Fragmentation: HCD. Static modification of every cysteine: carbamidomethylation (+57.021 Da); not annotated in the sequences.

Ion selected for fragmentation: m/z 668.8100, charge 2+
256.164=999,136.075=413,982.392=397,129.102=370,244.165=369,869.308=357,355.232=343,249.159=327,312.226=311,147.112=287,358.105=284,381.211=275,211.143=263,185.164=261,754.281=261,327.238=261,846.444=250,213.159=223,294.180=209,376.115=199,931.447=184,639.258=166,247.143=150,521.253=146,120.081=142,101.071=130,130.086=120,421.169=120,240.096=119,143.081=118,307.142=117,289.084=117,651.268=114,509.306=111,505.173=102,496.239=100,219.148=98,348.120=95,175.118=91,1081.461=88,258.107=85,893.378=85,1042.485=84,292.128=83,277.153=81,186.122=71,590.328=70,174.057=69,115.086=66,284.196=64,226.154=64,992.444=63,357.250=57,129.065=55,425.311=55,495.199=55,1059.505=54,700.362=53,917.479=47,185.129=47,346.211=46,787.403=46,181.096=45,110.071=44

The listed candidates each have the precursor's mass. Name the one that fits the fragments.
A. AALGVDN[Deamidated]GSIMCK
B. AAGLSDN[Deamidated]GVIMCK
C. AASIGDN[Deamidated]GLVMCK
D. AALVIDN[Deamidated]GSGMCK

The answer is D. Tally of matched b and y ions: 5 for A, 3 for B, 3 for C and 11 for D.

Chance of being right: 0.99
Peak annotations: y1 = 147.112 | y2 = 307.142 | y4 = 495.199 | y6 = 639.258 | y7 = 754.281 | y8 = 869.308 | y9 = 982.392 | y10 = 1081.461 | b2 = 143.081 | b3 = 256.164 | b4 = 355.232 | y1-H2O = 129.102 | y1-NH3 = 130.086 | a2 = 115.086 | a4 = 327.238 | int ALV = 284.196